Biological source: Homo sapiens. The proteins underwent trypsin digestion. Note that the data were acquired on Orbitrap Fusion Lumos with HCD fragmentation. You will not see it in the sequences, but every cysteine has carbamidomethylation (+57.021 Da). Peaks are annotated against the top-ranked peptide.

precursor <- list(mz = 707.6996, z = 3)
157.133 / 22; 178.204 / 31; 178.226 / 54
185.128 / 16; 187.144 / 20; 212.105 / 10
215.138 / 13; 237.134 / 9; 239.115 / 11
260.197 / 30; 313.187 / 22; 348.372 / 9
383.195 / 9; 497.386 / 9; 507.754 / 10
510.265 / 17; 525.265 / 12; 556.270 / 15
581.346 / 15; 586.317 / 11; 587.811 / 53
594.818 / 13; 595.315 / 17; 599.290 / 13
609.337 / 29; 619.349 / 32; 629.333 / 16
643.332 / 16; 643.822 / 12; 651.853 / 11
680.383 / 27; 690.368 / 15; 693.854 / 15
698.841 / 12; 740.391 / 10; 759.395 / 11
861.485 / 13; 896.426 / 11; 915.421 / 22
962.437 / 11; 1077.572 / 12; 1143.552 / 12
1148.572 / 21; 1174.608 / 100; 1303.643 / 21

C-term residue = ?
K, that is, lysine.

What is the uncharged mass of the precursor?
Subtract 1.00728 from the m/z and multiply the result by 3: 2120.077 Da.

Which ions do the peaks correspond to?
| m/z | ion |
|---|---|
| 157.13 | a2 |
| 185.13 | b2 |
| 187.14 | internal TL-CO |
| 215.14 | internal TL |
| 260.20 | y2 |
| 313.19 | b3 |
| 556.27 | internal PSEK(gg) |
| 587.81 | y9++ |
| 619.35 | y5 |
| 643.33 | y10-H2O++ |
| 643.82 | y10-NH3++ |
| 759.40 | y12++ |
| 861.49 | y6 |
| 1077.57 | y8 |
| 1174.61 | y9 |
| 1303.64 | y10 |

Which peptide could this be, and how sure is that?
1) ALQQYTLEPSEK(gg)PFDLK - firm

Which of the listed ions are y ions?
y2, y5, y6, y8, y9, y10 and y12.

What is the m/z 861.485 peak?
m/z 861.485 = y6; the last 6 residues (KPFDLK), charge 1+.